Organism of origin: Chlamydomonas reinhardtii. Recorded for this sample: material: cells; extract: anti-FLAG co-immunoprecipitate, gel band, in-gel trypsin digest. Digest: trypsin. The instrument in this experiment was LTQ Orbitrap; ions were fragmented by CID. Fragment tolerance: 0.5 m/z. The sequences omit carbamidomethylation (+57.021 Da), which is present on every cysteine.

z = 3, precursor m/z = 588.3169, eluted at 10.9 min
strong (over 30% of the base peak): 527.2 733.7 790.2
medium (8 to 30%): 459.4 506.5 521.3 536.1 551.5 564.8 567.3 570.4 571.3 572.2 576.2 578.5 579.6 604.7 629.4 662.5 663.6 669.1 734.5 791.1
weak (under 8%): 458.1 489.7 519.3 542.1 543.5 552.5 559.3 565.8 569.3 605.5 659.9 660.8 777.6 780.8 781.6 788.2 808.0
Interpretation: AIIEQ(+0.98)HRHDGVFIAR
Posterior probability: 0.80
Other possibilities: AIIEQHR(+0.98)HDGVFIAR - 0.05
These differ only in where the modification sits.
From protein: rRNA 2'-O-methyltransferase fibrillarin (CHLRE_02g077300v5, A8IA86); Residues: 80-94; Taxon: Chlamydomonas reinhardtii
Peak identities (top candidate): y4+ at 506.5, y6+ at 662.5, y7+ at 777.6, y9++ at 536.1, y10++ at 604.7, y11++ at 669.1, y12++ at 733.7, y13++ at 790.2, y13+++ at 527.2, b9++ at 551.5, b11++ at 629.4, y6+ 13C at 663.6